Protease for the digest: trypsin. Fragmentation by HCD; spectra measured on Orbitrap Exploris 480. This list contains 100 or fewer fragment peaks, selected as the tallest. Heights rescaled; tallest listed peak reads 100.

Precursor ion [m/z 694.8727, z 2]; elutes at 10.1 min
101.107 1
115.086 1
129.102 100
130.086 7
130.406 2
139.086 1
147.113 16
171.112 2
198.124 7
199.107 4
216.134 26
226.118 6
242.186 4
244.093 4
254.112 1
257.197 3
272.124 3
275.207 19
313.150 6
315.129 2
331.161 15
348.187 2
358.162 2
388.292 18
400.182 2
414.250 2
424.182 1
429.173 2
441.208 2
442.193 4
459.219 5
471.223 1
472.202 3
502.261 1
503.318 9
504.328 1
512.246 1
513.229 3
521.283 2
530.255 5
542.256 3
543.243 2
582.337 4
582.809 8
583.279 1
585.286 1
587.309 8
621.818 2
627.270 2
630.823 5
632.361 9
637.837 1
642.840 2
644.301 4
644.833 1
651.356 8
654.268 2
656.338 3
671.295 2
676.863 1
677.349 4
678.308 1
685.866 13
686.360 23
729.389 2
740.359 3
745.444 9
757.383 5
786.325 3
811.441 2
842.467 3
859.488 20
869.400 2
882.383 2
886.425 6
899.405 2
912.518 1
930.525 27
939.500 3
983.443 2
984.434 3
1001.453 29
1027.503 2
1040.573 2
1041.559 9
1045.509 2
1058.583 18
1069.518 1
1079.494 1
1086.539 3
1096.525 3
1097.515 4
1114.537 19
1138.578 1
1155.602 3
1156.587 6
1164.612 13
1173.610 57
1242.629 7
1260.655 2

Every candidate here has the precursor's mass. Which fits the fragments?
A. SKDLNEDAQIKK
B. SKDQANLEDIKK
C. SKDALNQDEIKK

B, i.e. SKDQANLEDIKK.

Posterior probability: 0.99
Ion assignments:
m/z 101.107: immonium K
m/z 129.102: y1-18
m/z 130.086: y1-17
m/z 147.113: y1
m/z 198.124: b2-18
m/z 199.107: b2-17
m/z 216.134: b2
m/z 242.186: IK internal
m/z 244.093: DQ internal
m/z 257.197: y2-18
m/z 275.207: y2
m/z 313.150: b3-18
m/z 315.129: DQA internal
m/z 331.161: b3
m/z 358.162: LED internal
m/z 388.292: y3
m/z 429.173: DQAN internal
m/z 441.208: b4-18
m/z 442.193: b4-17
m/z 459.219: b4
m/z 472.202: NLED internal
m/z 502.261: a5
m/z 503.318: y4
m/z 512.246: b5-18
m/z 513.229: b5-17
m/z 521.283: y9-17^2
m/z 530.255: b5
m/z 587.309: y10^2
m/z 621.818: b11^2
m/z 627.270: b6-17
m/z 632.361: y5
m/z 642.840: y11-17^2
m/z 644.301: b6
m/z 651.356: y11^2
m/z 685.866: parent-18^2
m/z 686.360: parent-17^2
m/z 729.389: a7
m/z 740.359: b7-17
m/z 745.444: y6
m/z 757.383: b7
m/z 842.467: y7-17
m/z 859.488: y7
m/z 869.400: b8-17
m/z 886.425: b8
m/z 912.518: y8-18
m/z 930.525: y8
m/z 983.443: b9-18
m/z 984.434: b9-17
m/z 1001.453: b9
m/z 1040.573: y9-18
m/z 1041.559: y9-17
m/z 1058.583: y9
m/z 1086.539: a10
m/z 1096.525: b10-18
m/z 1097.515: b10-17
m/z 1114.537: b10
m/z 1155.602: y10-18
m/z 1156.587: y10-17
m/z 1173.610: y10
m/z 1242.629: b11